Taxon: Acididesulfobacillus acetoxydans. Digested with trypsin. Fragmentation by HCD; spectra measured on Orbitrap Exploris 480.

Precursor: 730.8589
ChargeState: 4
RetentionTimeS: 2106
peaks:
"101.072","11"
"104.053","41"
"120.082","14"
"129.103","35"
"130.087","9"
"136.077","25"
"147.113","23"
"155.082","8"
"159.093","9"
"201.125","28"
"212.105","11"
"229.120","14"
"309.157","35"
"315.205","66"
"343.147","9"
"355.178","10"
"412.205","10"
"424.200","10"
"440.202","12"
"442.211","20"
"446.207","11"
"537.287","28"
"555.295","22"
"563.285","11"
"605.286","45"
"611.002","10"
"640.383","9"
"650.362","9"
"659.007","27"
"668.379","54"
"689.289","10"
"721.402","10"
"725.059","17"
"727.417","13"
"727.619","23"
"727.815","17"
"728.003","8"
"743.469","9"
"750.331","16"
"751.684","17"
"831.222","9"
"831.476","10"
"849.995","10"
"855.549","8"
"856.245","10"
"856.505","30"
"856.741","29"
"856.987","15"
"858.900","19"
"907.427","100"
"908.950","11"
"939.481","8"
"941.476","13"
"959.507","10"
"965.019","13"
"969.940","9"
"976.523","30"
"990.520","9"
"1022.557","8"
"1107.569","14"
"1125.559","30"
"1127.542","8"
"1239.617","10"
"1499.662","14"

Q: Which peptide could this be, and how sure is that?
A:
1. PAWSILPPNMPGYQENPSGYKYDPAK 99%

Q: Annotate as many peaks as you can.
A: y16²⁺ at 907.427, y3 at 315.205, b6 at 668.379, y16³⁺ at 605.286, M immonium at 104.053, internal PPN at 309.157, y1-H2O at 129.103, b9 at 976.523, y10 at 1125.559, y2-NH3 at 201.125, b5-H2O at 537.287, Y immonium at 136.077, y1 at 147.113, b5 at 555.295, b4 at 442.211, y15²⁺ at 858.900, y20³⁺ at 751.684, b10 at 1107.569, y8 at 941.476, internal PPNM at 440.202, internal PGYQ at 446.207, internal PN at 212.105, y10²⁺ at 563.285, Q immonium at 101.072, b4-H2O at 424.200, b9-NH3 at 959.507, internal PGYQEN at 689.289, b3 at 355.178, y11 at 1239.617, a6 at 640.383, y1-NH3 at 130.087, internal PNM at 343.147, b6-H2O at 650.362, W immonium at 159.093, internal PG at 155.082

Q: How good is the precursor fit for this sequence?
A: m/z (calc) = 730.8548; error = +5.6 ppm.

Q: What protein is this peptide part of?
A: Heme-binding protein A (DEACI_2838, A0A8S0Y3K4), residues 355 to 380.

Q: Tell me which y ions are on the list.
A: y1, y3, y8, y10, y11, y15, y16 and y20.